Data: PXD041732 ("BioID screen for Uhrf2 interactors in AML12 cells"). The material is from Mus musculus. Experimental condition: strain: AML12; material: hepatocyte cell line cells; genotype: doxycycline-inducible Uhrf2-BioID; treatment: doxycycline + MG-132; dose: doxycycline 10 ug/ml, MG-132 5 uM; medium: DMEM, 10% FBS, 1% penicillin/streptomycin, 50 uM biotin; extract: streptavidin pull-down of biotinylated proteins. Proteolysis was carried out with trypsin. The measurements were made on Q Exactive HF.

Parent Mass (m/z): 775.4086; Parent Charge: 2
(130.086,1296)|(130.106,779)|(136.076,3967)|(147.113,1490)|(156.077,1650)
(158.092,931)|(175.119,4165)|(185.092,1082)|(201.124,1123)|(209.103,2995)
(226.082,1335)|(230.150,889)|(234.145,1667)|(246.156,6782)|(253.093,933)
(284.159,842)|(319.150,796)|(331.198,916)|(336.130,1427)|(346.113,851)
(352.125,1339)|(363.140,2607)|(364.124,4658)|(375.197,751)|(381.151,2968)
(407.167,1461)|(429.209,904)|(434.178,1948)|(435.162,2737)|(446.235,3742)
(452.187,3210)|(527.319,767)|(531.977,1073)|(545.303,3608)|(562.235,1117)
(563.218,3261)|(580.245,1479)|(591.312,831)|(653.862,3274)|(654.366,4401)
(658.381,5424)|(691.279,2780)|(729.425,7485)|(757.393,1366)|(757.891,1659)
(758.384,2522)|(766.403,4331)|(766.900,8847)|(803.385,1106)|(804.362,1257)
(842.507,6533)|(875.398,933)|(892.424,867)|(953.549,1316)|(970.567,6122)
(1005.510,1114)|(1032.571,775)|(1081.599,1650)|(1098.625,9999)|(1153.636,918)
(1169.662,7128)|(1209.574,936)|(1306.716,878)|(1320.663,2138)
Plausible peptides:
1. QDHAQQLAIVAEAR	99%
Mods: none
Elemental formula: C65H108N22O22
Calculated monoisotopic mass: 1548.8009 Da
Error: +1.2 ppm
Intensity explained: 78%
Protein: Nuclear mitotic apparatus protein 1 (Numa1, E9Q7G0)
Location: 573-586
Protein's organism: Mus musculus
Observed mass: 1548.803 Da
Order taken from the database: Q1-D2
Assigned peaks:
175.12 → y1
246.16 → y2
375.20 → y3
446.24 → y4
545.30 → y5
658.38 → y6
729.43 → y7
842.51 → y8
970.57 → y9
1098.63 → y10
1169.66 → y11
1306.72 → y12
653.86 → y12^2
381.15 → b3
452.19 → b4
580.25 → b5
892.42 → b8
1005.51 → b9
158.09 → y1-NH3
429.21 → y4-NH3
1081.60 → y10-NH3
226.08 → b2-H2O
363.14 → b3-H2O
364.12 → b3-NH3
434.18 → b4-H2O
435.16 → b4-NH3
562.24 → b5-H2O
563.22 → b5-NH3
691.28 → b6-NH3
803.39 → b7-H2O
804.36 → b7-NH3
875.40 → b8-NH3
766.40 → precursor-H2O^2
766.90 → precursor-NH3^2
209.10 → internal HA
253.09 → internal DH
654.37 → y12^2 13C